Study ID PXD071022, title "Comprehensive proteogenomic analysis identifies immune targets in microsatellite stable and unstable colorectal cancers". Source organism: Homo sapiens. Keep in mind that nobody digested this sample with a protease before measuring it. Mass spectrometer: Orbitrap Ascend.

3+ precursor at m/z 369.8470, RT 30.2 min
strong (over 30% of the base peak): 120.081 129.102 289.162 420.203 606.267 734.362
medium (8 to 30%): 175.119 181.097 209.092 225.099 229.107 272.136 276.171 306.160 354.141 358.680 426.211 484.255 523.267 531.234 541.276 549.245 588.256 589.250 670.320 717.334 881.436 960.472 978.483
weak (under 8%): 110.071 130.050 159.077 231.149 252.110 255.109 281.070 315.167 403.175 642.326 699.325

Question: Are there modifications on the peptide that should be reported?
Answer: No, none.

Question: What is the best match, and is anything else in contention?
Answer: EPFKGEMNR
Estimated confidence: 0.99
Lower-ranked matches: nothing close

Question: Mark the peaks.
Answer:
m/z 120.08: imm F
m/z 175.12: y(1)
m/z 209.09: b(2)-H2O
m/z 272.14: y(2)-NH3
m/z 276.17: FK internal
m/z 289.16: y(2)
m/z 315.17: KGE internal
m/z 358.68: y(6)-H2O²⁺
m/z 403.18: y(3)-NH3
m/z 420.20: y(3)
m/z 484.26: b(4)-H2O
m/z 531.23: y(4)-H2O
m/z 541.28: b(5)-H2O
m/z 549.25: y(4)
m/z 588.26: y(5)-H2O
m/z 606.27: y(5)
m/z 670.32: b(6)-H2O
m/z 717.33: y(6)-NH3
m/z 734.36: y(6)
m/z 881.44: y(7)
m/z 960.47: y(8)-H2O
m/z 978.48: y(8)